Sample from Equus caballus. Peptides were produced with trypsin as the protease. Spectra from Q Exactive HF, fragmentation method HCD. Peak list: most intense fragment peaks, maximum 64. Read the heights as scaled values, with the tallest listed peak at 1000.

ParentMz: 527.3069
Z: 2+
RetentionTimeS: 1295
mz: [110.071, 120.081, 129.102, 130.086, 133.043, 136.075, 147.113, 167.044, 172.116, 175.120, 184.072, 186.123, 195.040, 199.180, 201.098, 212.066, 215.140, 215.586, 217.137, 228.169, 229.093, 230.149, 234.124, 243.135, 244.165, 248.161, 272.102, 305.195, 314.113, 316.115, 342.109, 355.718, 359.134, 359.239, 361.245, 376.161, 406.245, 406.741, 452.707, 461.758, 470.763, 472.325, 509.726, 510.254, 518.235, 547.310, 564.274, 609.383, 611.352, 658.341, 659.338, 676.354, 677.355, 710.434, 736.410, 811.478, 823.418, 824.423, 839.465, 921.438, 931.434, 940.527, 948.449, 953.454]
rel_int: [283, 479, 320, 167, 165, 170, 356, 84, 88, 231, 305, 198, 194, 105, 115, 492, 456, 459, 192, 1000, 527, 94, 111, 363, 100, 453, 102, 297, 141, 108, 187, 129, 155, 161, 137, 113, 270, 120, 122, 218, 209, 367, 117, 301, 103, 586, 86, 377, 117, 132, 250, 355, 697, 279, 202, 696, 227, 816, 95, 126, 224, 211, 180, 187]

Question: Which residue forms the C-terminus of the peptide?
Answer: That is arginine (R).

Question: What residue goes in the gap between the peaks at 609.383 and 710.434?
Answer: gap=101.051; residue=threonine (T); residue mass=101.048

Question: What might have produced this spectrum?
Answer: LETTHLLAR (0.99)

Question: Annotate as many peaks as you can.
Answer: 677.355 is b6-H2O | 811.478 is y7 | 215.140 is a2 | 609.383 is y5 | 472.325 is y4 | 243.135 is b2 | 305.195 is y5(2+) | 110.071 is H immonium | 710.434 is y6 | 406.245 is y7(2+) | 175.120 is y1 | 461.758 is y8-H2O(2+) | 940.527 is y8 | 470.763 is y8(2+) | 359.239 is y3 | 355.718 is y6(2+) | 564.274 is b5-H2O
Apparently also in the isolation window: NNFEGEITK/2 at m/z 526.26, with 147.113 is y1 | 229.093 is b2 | 248.161 is y2 | 361.245 is y3 | 376.161 is b3 | 547.310 is y5 | 676.354 is y6 | 823.418 is y7